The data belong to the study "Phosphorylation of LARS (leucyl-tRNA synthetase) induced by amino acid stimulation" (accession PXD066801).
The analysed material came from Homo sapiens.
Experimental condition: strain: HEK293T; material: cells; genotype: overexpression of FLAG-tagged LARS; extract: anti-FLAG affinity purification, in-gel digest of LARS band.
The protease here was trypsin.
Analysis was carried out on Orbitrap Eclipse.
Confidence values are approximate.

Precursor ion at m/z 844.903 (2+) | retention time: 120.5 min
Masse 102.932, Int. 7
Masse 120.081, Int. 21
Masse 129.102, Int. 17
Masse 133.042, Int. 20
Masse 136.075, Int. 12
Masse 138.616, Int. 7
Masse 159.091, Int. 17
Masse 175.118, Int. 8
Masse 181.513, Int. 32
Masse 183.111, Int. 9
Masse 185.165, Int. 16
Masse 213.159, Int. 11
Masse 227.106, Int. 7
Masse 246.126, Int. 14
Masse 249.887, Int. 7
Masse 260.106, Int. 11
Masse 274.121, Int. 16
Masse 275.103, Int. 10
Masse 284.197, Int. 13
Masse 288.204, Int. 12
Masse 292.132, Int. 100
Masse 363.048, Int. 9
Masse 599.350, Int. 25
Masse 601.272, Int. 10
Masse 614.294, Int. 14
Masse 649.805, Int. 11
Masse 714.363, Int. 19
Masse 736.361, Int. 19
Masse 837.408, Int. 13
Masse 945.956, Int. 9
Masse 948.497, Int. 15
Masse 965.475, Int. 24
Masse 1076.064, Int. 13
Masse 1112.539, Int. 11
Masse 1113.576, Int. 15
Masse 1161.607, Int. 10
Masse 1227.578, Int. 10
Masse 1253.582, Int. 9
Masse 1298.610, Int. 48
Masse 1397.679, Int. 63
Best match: KPESFFTQFDAVC[+57.0215]L
Confidence in the match: 99%
Other contenders: -
Modified residues: carbamidomethylation on C13
Formula: C78H113N17O23S
Matched intensity: 53%
From protein: SUMO-activating enzyme subunit 1 (SAE1, Q9UBE0)
Position in protein: 118-131
Cleavage: one end was not made by the enzyme
Identified fragments: 292.132 -> y2 | 1397.679 -> b12 | 1298.610 -> b11 | 965.475 -> b8 | 120.081 -> imm. F | 133.042 -> imm. C(cam) | 736.361 -> b6 | 274.121 -> y2-H2O | 614.294 -> b10²⁺ | 837.408 -> b7 | 649.805 -> b11²⁺ | 1112.539 -> b9 | 260.106 -> internal VC[+57.0215] | 1227.578 -> b10